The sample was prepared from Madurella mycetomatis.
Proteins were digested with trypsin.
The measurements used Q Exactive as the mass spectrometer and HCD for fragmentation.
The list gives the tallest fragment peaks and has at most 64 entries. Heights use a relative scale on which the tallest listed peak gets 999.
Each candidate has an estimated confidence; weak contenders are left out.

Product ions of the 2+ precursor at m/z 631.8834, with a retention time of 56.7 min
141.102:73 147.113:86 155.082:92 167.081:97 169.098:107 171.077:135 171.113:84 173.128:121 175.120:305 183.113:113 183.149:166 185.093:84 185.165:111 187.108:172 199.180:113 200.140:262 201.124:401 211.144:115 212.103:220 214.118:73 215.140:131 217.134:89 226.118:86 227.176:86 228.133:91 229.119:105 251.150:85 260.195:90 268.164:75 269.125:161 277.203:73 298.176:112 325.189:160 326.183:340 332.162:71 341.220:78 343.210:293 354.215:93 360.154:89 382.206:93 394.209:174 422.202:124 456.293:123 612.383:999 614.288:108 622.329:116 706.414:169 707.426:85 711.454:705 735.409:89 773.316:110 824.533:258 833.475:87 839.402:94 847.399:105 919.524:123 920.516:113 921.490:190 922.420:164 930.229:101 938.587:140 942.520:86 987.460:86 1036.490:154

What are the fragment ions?
mz,ion
175.120,y1
343.210,y3
456.293,y4
612.383,y6
711.454,y7
824.533,y8
938.587,y9
171.113,b2
228.133,b3
325.189,b4
326.183,y3-NH3
422.202,b5-NH3
200.140,a3
268.164,LGP internal
269.125,GPN internal

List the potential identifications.
GLGPNLVGVIPAR (secure, 99%)